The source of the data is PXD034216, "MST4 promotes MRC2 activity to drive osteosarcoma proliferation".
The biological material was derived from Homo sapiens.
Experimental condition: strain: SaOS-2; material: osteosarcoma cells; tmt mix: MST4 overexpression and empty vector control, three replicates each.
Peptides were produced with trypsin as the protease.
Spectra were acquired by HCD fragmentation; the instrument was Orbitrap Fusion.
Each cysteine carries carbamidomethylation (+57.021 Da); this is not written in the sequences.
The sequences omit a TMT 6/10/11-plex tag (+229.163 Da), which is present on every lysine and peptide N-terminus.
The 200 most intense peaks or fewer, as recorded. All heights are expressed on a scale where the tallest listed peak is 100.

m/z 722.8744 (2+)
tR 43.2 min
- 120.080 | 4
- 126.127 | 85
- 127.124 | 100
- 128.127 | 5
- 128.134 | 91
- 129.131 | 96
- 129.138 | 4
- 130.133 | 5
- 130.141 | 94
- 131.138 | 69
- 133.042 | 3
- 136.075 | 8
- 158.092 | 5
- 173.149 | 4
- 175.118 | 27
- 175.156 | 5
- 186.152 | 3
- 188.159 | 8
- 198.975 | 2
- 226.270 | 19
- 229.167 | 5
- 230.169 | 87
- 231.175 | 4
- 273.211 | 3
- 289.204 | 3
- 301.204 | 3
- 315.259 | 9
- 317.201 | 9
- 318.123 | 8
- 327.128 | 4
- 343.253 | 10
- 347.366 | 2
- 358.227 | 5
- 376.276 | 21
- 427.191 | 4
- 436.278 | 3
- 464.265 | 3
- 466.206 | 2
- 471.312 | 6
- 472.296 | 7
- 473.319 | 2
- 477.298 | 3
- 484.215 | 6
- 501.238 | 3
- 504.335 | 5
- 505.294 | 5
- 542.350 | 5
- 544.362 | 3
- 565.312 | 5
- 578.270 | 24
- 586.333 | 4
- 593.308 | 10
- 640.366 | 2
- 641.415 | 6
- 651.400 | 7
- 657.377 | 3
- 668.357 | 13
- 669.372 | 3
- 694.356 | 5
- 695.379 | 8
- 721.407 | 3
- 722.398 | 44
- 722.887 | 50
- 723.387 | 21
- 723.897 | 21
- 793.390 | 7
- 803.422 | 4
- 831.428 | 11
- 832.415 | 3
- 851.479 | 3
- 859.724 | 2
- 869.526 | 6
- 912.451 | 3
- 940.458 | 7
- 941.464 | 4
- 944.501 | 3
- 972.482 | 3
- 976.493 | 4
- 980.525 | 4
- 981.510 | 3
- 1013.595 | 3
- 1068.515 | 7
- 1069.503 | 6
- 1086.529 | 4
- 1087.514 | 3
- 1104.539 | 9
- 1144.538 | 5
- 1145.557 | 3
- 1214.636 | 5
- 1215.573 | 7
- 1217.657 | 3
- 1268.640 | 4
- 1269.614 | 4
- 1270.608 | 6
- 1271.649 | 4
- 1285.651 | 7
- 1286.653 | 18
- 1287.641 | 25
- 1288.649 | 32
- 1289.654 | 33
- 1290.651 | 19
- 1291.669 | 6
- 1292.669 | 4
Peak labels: y1 +R at 175.118 | y5 at 501.238 | y8 +YYI at 940.458 | y9 +F at 1087.514 | y10 +G at 1144.538 | b1 +A at 301.204 | b2 +G at 358.227 | b3 +F at 505.294 | b4 +Y at 668.357 | b5 +Y at 831.428 | b6 +I at 944.501 | b10 at 1270.608 | y1-NH3 at 158.092 | y4-NH3 at 427.191 | y5-NH3 at 484.215 | y9-H2O at 1069.503 | a1 at 273.211 | a3 at 477.298 | a4 at 640.366 | a5 at 803.422 | F immonium at 120.080 | Y immonium at 136.075 | whole tag at 230.169 | reporter at 126.127 | reporter at 127.124 | reporter at 128.127 | reporter at 128.134 | reporter at 129.131 | reporter at 129.138 | reporter at 130.133 | reporter at 130.141 | reporter at 131.138 | whole tag iso1 at 231.175 | y8 iso1 at 941.464
Putative peptide: AGFYYIGPGDR (prob. 99%)
Modifications: only the fixed ones | Chemical formula: C65[13C]4H98N15[15N]O18 | Theoretical neutral mass: 1443.7350 Da | Share of listed intensity explained: 56% | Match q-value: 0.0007